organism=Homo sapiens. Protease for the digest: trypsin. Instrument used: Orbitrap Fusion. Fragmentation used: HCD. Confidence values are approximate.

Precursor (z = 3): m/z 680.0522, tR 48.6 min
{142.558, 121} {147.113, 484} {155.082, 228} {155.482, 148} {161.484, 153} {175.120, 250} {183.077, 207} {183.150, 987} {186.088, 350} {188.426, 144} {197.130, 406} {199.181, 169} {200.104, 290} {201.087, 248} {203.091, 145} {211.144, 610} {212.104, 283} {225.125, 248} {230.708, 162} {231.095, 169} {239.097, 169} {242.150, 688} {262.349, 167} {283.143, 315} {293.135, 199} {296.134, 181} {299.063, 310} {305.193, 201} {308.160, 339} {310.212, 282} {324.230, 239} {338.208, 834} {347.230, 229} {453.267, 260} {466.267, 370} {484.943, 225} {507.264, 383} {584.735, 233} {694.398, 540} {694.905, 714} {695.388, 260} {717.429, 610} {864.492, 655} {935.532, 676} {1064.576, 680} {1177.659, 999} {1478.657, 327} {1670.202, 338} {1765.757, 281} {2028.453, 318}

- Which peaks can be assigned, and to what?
  y1 (147.113) | a2 (197.130) | b2 (225.125) | ANP internal (283.143) | a3 (310.212) | PIL internal (324.230) | b3 (338.208) | y3 (347.230) | b4 (466.267) | y13^2 (694.398) | y13^2 13C (694.905) | y7 (717.429) | y8 (864.492) | y9 (935.532) | y10 (1064.576) | y11 (1177.659)

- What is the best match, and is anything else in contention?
  [Gln->pyro-Glu]-QLLQANPILEAFGNAKTVK, confident

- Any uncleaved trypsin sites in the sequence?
  The number of missed sites is 1: after K16.

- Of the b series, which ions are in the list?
  b2, b3 and b4.